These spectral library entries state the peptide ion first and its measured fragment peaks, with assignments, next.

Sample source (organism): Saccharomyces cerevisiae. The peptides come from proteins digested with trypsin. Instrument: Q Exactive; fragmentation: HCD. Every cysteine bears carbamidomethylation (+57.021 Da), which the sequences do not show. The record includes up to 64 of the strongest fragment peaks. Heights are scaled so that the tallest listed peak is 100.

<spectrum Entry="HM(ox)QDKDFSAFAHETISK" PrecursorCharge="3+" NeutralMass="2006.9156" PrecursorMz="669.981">
<data>
<peak mass="139.502" int="9"/>
<peak mass="147.113" int="26" label="y1"/>
<peak mass="173.128" int="12"/>
<peak mass="175.120" int="23"/>
<peak mass="178.053" int="25"/>
<peak mass="182.526" int="9"/>
<peak mass="185.165" int="14"/>
<peak mass="199.106" int="10"/>
<peak mass="199.180" int="10"/>
<peak mass="210.025" int="14"/>
<peak mass="213.159" int="11"/>
<peak mass="216.135" int="16" label="y2-H2O"/>
<peak mass="224.064" int="11"/>
<peak mass="233.164" int="13"/>
<peak mass="234.145" int="45" label="y2"/>
<peak mass="235.108" int="17" label="FS internal"/>
<peak mass="246.157" int="11"/>
<peak mass="285.103" int="11" label="b2"/>
<peak mass="371.493" int="9"/>
<peak mass="386.158" int="13" label="b6(2+)"/>
<peak mass="448.275" int="18" label="y4"/>
<peak mass="459.696" int="15" label="b7(2+)"/>
<peak mass="466.740" int="11" label="y8(2+)"/>
<peak mass="467.248" int="17"/>
<peak mass="554.576" int="11"/>
<peak mass="577.321" int="25" label="y5"/>
<peak mass="613.319" int="14"/>
<peak mass="637.867" int="27"/>
<peak mass="642.642" int="15"/>
<peak mass="648.327" int="14"/>
<peak mass="648.650" int="100" label="precursor-CH4SO(3+)"/>
<peak mass="663.979" int="34" label="precursor-H2O(3+)"/>
<peak mass="677.328" int="13"/>
<peak mass="709.858" int="14"/>
<peak mass="710.366" int="14"/>
<peak mass="714.382" int="39" label="y6"/>
<peak mass="716.315" int="15" label="b12(2+)"/>
<peak mass="783.396" int="15"/>
<peak mass="785.417" int="45" label="y7"/>
<peak mass="822.366" int="16"/>
<peak mass="833.431" int="13"/>
<peak mass="854.395" int="14"/>
<peak mass="862.413" int="14" label="y15(2+)"/>
<peak mass="887.891" int="15" label="b15(2+)"/>
<peak mass="922.391" int="14" label="b16-H2O(2+)"/>
<peak mass="932.480" int="36" label="y8"/>
<peak mass="936.436" int="16"/>
<peak mass="940.956" int="15"/>
<peak mass="1003.527" int="16" label="y9"/>
<peak mass="1090.555" int="25" label="y10"/>
<peak mass="1658.348" int="11"/>
</data>
</spectrum>
Certainty: almost certain, 99%

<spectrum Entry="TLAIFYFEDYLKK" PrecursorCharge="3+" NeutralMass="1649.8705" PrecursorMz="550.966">
<data>
<peak mass="120.075" int="7"/>
<peak mass="120.081" int="79" label="imm. F"/>
<peak mass="121.029" int="7"/>
<peak mass="129.103" int="16" label="y1-H2O"/>
<peak mass="129.126" int="8"/>
<peak mass="130.086" int="7" label="y1-NH3"/>
<peak mass="133.065" int="21"/>
<peak mass="136.076" int="26" label="imm. Y"/>
<peak mass="147.114" int="9" label="y1"/>
<peak mass="149.060" int="37"/>
<peak mass="155.118" int="10"/>
<peak mass="157.134" int="32"/>
<peak mass="169.134" int="8"/>
<peak mass="175.118" int="9"/>
<peak mass="181.097" int="11"/>
<peak mass="183.113" int="23"/>
<peak mass="183.149" int="10"/>
<peak mass="185.129" int="23"/>
<peak mass="187.144" int="100" label="a2"/>
<peak mass="197.130" int="7" label="b2-H2O"/>
<peak mass="201.124" int="12"/>
<peak mass="204.135" int="13"/>
<peak mass="207.138" int="13"/>
<peak mass="213.087" int="9"/>
<peak mass="215.139" int="20" label="b2"/>
<peak mass="226.155" int="60"/>
<peak mass="229.118" int="15"/>
<peak mass="233.166" int="9"/>
<peak mass="254.150" int="12"/>
<peak mass="275.206" int="9" label="y2"/>
<peak mass="283.144" int="18"/>
<peak mass="327.133" int="11"/>
<peak mass="332.197" int="14" label="AIF internal"/>
<peak mass="367.163" int="8"/>
<peak mass="367.554" int="9"/>
<peak mass="380.164" int="14"/>
<peak mass="381.173" int="11"/>
<peak mass="387.586" int="8"/>
<peak mass="392.208" int="57"/>
<peak mass="420.718" int="43"/>
<peak mass="438.199" int="16"/>
<peak mass="451.276" int="17"/>
<peak mass="454.750" int="43"/>
<peak mass="471.744" int="11" label="y7(2+)"/>
<peak mass="474.578" int="23"/>
<peak mass="477.261" int="73"/>
<peak mass="528.282" int="22"/>
<peak mass="528.776" int="13"/>
<peak mass="533.273" int="11"/>
<peak mass="553.276" int="11" label="y8(2+)"/>
<peak mass="570.263" int="8"/>
<peak mass="615.286" int="11"/>
<peak mass="616.279" int="9"/>
<peak mass="626.822" int="20" label="y9(2+)"/>
<peak mass="663.342" int="11"/>
<peak mass="666.386" int="9" label="y5"/>
<peak mass="711.870" int="11"/>
<peak mass="717.329" int="13"/>
<peak mass="728.363" int="12"/>
<peak mass="758.676" int="9"/>
<peak mass="795.436" int="17" label="y6"/>
<peak mass="942.492" int="26" label="y7"/>
<peak mass="1105.552" int="13" label="y8"/>
<peak mass="1252.622" int="20" label="y9"/>
</data>
</spectrum>
Certainty: almost certain, 99%

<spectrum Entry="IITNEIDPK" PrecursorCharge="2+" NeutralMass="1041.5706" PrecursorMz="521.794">
<data>
<peak mass="84.045" int="1" label="imm. E-H2O"/>
<peak mass="84.082" int="3" label="imm. K-NH3"/>
<peak mass="86.097" int="23" label="imm. L/I"/>
<peak mass="91.055" int="1"/>
<peak mass="96.879" int="1"/>
<peak mass="101.072" int="1"/>
<peak mass="103.055" int="1"/>
<peak mass="110.072" int="2"/>
<peak mass="120.081" int="100"/>
<peak mass="129.103" int="5" label="y1-H2O"/>
<peak mass="130.086" int="2" label="y1-NH3"/>
<peak mass="136.076" int="94"/>
<peak mass="147.113" int="3" label="y1"/>
<peak mass="175.119" int="1"/>
<peak mass="178.052" int="2"/>
<peak mass="183.113" int="2"/>
<peak mass="199.181" int="14" label="a2"/>
<peak mass="210.024" int="1"/>
<peak mass="211.108" int="3"/>
<peak mass="216.097" int="1"/>
<peak mass="226.155" int="2" label="y2-H2O"/>
<peak mass="227.176" int="3" label="b2"/>
<peak mass="234.122" int="1"/>
<peak mass="244.166" int="14" label="y2"/>
<peak mass="283.144" int="5"/>
<peak mass="294.146" int="1"/>
<peak mass="345.138" int="1" label="TNE internal"/>
<peak mass="346.177" int="5"/>
<peak mass="359.188" int="1"/>
<peak mass="374.172" int="5"/>
<peak mass="409.178" int="2"/>
<peak mass="457.270" int="1"/>
<peak mass="458.274" int="8"/>
<peak mass="573.241" int="1"/>
<peak mass="609.321" int="2"/>
<peak mass="816.412" int="8" label="y7"/>
<peak mass="929.464" int="1"/>
</data>
</spectrum>
Certainty: almost certain, 99%

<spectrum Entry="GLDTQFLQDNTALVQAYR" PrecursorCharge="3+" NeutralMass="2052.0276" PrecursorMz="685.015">
<data>
<peak mass="143.118" int="43" label="a2"/>
<peak mass="146.060" int="7"/>
<peak mass="147.113" int="15"/>
<peak mass="159.092" int="14"/>
<peak mass="171.113" int="33" label="b2"/>
<peak mass="175.119" int="38" label="y1"/>
<peak mass="181.098" int="19"/>
<peak mass="185.166" int="16" label="LV-CO internal"/>
<peak mass="197.129" int="11"/>
<peak mass="199.070" int="8"/>
<peak mass="199.181" int="11"/>
<peak mass="201.124" int="11" label="LD-CO internal"/>
<peak mass="202.006" int="7"/>
<peak mass="213.161" int="8" label="LV internal"/>
<peak mass="215.140" int="10"/>
<peak mass="216.098" int="13" label="NT internal"/>
<peak mass="226.120" int="10"/>
<peak mass="229.120" int="11" label="LD internal"/>
<peak mass="230.115" int="12" label="TQ internal"/>
<peak mass="233.166" int="17" label="FL-CO internal"/>
<peak mass="234.511" int="8"/>
<peak mass="244.095" int="11" label="QD internal"/>
<peak mass="244.166" int="16"/>
<peak mass="261.160" int="10" label="FL internal"/>
<peak mass="275.103" int="11"/>
<peak mass="283.138" int="8"/>
<peak mass="286.139" int="12" label="b3"/>
<peak mass="289.295" int="8"/>
<peak mass="292.129" int="20"/>
<peak mass="299.170" int="13" label="VQA internal"/>
<peak mass="307.530" int="11"/>
<peak mass="345.141" int="10" label="DTQ internal"/>
<peak mass="359.027" int="16"/>
<peak mass="409.221" int="25" label="y3"/>
<peak mass="429.090" int="10"/>
<peak mass="430.207" int="8"/>
<peak mass="470.216" int="11"/>
<peak mass="497.238" int="13" label="b5-H2O"/>
<peak mass="515.238" int="18" label="b5"/>
<peak mass="525.231" int="9"/>
<peak mass="537.279" int="61" label="y4"/>
<peak mass="555.274" int="10"/>
<peak mass="603.279" int="11"/>
<peak mass="635.972" int="11"/>
<peak mass="636.348" int="100" label="y5"/>
<peak mass="652.297" int="12"/>
<peak mass="662.312" int="9" label="b6"/>
<peak mass="739.340" int="27"/>
<peak mass="740.355" int="11"/>
<peak mass="749.430" int="95" label="y6"/>
<peak mass="797.475" int="26"/>
<peak mass="820.469" int="47" label="y7"/>
<peak mass="852.420" int="42"/>
<peak mass="880.451" int="19"/>
<peak mass="880.670" int="10"/>
<peak mass="880.950" int="31"/>
<peak mass="921.507" int="16" label="y8"/>
<peak mass="965.500" int="18"/>
<peak mass="973.459" int="12"/>
<peak mass="1018.490" int="13" label="b9"/>
<peak mass="1050.131" int="11"/>
<peak mass="1150.577" int="20" label="y10"/>
<peak mass="1261.627" int="14" label="y11-NH3"/>
<peak mass="1591.286" int="10"/>
</data>
</spectrum>
Certainty: almost certain, 99%